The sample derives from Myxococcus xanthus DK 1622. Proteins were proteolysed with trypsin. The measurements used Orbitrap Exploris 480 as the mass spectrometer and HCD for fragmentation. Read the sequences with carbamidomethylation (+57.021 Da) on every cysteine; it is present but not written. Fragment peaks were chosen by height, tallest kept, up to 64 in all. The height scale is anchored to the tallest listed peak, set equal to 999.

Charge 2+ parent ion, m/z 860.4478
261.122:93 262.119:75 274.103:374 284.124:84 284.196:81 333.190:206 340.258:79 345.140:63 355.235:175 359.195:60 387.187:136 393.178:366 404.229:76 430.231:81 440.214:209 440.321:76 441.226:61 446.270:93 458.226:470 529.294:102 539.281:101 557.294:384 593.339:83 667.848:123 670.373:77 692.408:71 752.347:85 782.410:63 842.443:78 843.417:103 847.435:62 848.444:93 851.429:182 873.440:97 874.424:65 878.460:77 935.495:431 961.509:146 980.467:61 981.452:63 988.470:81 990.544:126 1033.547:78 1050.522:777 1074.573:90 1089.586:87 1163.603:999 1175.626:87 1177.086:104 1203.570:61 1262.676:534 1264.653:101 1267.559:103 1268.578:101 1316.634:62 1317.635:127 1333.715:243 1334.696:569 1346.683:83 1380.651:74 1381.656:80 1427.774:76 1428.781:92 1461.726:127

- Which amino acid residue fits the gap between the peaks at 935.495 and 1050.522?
  The spacing of 115.027 matches aspartate (D), whose residue mass is 115.027.

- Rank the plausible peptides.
  TGDLAVIDGGEVFITGR
Match confidence: 0.99

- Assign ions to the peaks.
  274.103 = b3, 284.196 = internal-LAV, 333.190 = y3, 359.195 = a4, 387.187 = b4, 430.231 = a5, 440.214 = b5-H2O, 446.270 = y4, 458.226 = b5, 529.294 = a6, 539.281 = b6-H2O, 557.294 = b6, 593.339 = y5, 670.373 = b7, 692.408 = y6, 935.495 = y9, 1050.522 = y10, 1163.603 = y11, 1262.676 = y12, 1333.715 = y13, 1428.781 = y14-H2O

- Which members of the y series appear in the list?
  y3, y4, y5, y6, y9, y10, y11, y12 and y13.

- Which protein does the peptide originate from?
  Nonribosomal peptide synthetase (MXAN_4002, Q1D591), residues 449 to 465.

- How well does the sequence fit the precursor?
  The calculated m/z equals 860.4492; accordingly, the error equals -1.7 ppm.